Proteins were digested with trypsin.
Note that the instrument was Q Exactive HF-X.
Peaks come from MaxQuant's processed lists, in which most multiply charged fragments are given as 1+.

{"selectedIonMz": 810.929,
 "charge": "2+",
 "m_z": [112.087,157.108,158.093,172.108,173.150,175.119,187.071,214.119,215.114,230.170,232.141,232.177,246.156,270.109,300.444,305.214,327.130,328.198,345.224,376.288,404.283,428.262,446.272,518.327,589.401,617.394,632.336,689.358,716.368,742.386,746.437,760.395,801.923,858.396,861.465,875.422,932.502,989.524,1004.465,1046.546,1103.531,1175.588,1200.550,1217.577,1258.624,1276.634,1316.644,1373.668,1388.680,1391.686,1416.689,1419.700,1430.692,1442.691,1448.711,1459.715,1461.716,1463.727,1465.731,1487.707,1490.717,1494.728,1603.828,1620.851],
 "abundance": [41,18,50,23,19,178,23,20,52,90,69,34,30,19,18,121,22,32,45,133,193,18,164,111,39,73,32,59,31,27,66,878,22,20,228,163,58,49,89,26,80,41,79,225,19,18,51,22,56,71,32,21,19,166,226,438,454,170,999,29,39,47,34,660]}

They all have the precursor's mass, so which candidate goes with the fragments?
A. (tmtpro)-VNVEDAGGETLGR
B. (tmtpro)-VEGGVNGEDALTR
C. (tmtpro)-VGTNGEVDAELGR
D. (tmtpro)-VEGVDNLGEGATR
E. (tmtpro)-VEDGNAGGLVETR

A fits best.

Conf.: 99%
What each peak is: y8 (760.40) | precursor (1620.85) | b5 (861.47) | y12 (1217.58) | b1 (404.28) | y1 (175.12) | y4 (446.27) | y9 (875.42) | a1 (376.29) | cleaved tag (305.21) | b2 (518.33) | y10 (1004.47) | y11 (1103.53) | y12-NH3 (1200.55) | b3 (617.39) | y2 (232.14) | b4 (746.44) | y7 (689.36) | b6 (932.50) | y2-NH3 (215.11) | y1-NH3 (158.09) | b7 (989.52) | y3 (345.22) | R-NH3 immonium (112.09) | b9 (1175.59) | a3 (589.40) | y3-NH3 (328.20) | y6 (632.34) | y8-H2O (742.39) | b8 (1046.55) | internal-DA (187.07) | precursor-H2O(2+) (801.92) | internal-NV (214.12) | y9-NH3 (858.40) | b10-H2O (1258.62) | y4-H2O (428.26) | y1-H2O (157.11) | b10 (1276.63)